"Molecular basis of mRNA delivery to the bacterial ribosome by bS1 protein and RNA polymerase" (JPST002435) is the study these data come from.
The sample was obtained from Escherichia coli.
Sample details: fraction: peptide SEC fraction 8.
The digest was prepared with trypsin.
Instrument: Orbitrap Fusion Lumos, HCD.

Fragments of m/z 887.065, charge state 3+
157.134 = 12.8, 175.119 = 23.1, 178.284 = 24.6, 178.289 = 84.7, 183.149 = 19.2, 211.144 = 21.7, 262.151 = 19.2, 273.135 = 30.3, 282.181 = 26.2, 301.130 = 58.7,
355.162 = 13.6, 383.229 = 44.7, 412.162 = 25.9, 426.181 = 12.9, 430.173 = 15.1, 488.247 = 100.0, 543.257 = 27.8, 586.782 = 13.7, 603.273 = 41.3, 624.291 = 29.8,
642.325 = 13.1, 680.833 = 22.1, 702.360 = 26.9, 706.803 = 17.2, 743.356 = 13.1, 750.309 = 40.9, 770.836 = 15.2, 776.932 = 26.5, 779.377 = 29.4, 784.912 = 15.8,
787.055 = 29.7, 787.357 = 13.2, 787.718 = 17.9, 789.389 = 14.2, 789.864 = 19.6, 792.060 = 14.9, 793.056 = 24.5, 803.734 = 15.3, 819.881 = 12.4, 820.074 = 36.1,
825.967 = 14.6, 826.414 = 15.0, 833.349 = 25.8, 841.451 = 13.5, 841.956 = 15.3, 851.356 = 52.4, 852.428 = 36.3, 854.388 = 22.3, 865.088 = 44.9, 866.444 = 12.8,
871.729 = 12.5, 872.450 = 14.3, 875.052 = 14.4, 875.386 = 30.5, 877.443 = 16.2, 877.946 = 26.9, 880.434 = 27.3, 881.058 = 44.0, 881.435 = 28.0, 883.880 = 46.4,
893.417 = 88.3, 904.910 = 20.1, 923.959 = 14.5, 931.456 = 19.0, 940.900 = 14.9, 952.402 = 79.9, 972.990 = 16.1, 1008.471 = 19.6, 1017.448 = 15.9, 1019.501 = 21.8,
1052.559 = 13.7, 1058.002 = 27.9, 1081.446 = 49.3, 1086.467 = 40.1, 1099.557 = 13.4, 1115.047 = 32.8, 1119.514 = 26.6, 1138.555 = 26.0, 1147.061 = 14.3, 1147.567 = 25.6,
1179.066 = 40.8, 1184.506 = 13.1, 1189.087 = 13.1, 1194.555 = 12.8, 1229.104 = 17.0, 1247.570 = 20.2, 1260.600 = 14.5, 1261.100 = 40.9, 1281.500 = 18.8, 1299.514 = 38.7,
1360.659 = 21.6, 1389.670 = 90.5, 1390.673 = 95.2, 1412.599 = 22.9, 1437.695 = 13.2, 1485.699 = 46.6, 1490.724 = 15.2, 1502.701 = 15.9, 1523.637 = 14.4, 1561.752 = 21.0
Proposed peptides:
1. YKGLGEMNPEQLW[+31.9898]ETTM[+15.9949]DPESR (90%)
Backbone bonds with an ion: 14 of 21; Protein match: DNA gyrase subunit B (gyrB, P0AES7); Position in protein: 739-760; Species: Escherichia coli; Stretches of unproven order: Y1-K2, G3-M7, P9-E10, P19-E20
What each peak is:
m/z 175.119: y1
m/z 262.151: y2
m/z 488.247: y4
m/z 603.273: y5
m/z 750.309: y6
m/z 851.356: y7
m/z 426.181: y7^2
m/z 952.402: y8
m/z 1081.446: y9
m/z 1299.514: y10
m/z 1412.599: y11
m/z 706.803: y11^2
m/z 770.836: y12^2
m/z 883.880: y14^2
m/z 940.900: y15^2
m/z 1184.506: y20^2
m/z 779.377: b7
m/z 893.417: b8
m/z 1119.514: b10
m/z 1247.570: b11
m/z 624.291: b11^2
m/z 1360.659: b12
m/z 680.833: b12^2
m/z 789.864: b13^2
m/z 854.388: b14^2
m/z 904.910: b15^2
m/z 1086.467: b18^2
m/z 787.357: y7-64
m/z 833.349: y7-18
m/z 1017.448: y9-64
m/z 1281.500: y10-18
m/z 1523.637: y12-17
m/z 881.058: p-18^3
m/z 355.162: int. PEQ